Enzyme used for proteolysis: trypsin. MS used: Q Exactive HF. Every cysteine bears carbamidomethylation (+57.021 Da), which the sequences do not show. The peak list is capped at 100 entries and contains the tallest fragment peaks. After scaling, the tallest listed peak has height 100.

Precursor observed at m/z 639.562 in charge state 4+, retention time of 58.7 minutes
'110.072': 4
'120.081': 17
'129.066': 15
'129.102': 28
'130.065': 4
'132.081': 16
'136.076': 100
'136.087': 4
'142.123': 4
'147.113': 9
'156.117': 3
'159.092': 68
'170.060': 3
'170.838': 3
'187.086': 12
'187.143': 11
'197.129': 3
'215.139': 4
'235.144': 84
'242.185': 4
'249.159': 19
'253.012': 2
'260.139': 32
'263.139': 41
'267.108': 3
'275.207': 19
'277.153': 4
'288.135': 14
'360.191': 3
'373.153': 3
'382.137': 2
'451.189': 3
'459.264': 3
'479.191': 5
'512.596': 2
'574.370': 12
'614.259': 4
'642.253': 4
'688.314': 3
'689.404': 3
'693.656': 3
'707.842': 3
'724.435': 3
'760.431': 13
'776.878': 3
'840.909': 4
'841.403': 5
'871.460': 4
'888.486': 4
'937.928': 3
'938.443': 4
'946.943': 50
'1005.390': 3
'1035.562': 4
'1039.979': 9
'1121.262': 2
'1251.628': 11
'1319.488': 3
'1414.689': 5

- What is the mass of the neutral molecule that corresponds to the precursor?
  2554.219 Da, where the mass equals 4 times (m/z − 1.00728).

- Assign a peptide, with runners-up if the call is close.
  #1 VYITWPDEHYSEFQADWLKK, secure

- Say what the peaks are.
  110.072 Imm-H, 120.081 Imm-F, 129.102 y1-H2O, 136.076 Imm-Y, 147.113 y1, 159.092 Imm-W, 187.143 int. IT-CO, 197.129 int. IT-H2O, 215.139 int. IT, 235.144 a2, 242.185 int. LK, 249.159 int. YI-CO, 260.139 int. TW-CO, 263.139 b2, 267.108 int. EH, 275.207 y2, 277.153 int. YI, 288.135 int. TW, 382.137 int. DEH, 459.264 b4-H2O, 574.370 y4, 642.253 int. PDEHY, 689.404 y5, 693.656 y16^3, 707.842 y11^2, 760.431 y6, 840.909 y13^2, 841.403 y13^2+i, 871.460 y7-NH3, 888.486 y7, 937.928 y15-H2O^2, 938.443 y15-NH3^2, 946.943 y15^2, 1035.562 y8, 1039.979 y16^2, 1251.628 y10, 1414.689 y11